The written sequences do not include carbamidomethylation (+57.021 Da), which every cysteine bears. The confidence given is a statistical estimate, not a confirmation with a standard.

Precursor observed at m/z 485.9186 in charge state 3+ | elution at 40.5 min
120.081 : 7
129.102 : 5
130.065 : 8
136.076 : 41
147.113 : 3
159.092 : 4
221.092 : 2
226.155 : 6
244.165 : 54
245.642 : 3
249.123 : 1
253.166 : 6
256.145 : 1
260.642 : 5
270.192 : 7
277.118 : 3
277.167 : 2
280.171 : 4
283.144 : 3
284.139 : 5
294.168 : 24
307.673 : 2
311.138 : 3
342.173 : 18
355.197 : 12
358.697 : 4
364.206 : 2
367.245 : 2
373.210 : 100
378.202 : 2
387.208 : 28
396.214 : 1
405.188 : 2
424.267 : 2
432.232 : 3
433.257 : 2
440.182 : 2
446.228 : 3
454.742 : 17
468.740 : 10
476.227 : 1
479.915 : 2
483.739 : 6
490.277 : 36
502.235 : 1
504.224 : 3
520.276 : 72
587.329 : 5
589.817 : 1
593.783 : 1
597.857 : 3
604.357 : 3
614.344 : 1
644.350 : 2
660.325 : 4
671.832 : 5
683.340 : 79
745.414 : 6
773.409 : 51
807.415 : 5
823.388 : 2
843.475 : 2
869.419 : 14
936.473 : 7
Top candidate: IRYGPWYFEPK
Confidence: 99%
Close rivals: none
Modifications: none; Bonds covered: 10 of 10; Residues the ladder does not order: none
Annotated peaks: 120.081 = imm F; 129.102 = y1-H2O; 136.076 = imm Y; 147.113 = y1; 159.092 = imm W; 221.092 = internal YG; 226.155 = y2-H2O; 244.165 = y2; 245.642 = b4^2; 249.123 = internal FE-CO; 253.166 = b2-NH3; 256.145 = internal PW-CO; 260.642 = y4^2; 270.192 = b2; 277.118 = internal FE; 283.144 = internal YF-CO; 284.139 = internal PW; 294.168 = b5^2; 311.138 = internal YF; 342.173 = y5^2; 355.197 = y3-H2O; 373.210 = y3; 378.202 = b6-H2O^2; 387.208 = b6^2; 433.257 = b3; 440.182 = internal YFE; 468.740 = b7^2; 479.915 = precursor-H2O^3; 483.739 = y7^2; 490.277 = b4; 504.224 = internal YGPW; 520.276 = y4; 587.329 = b5; 593.783 = y9^2; 671.832 = y10^2; 683.340 = y5; 745.414 = a6; 773.409 = b6; 869.419 = y6; 936.473 = b7

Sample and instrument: Experimental condition: run type: standard. The technique used to fragment the peptides was HCD. No biological sample was used; the peptides were synthesised.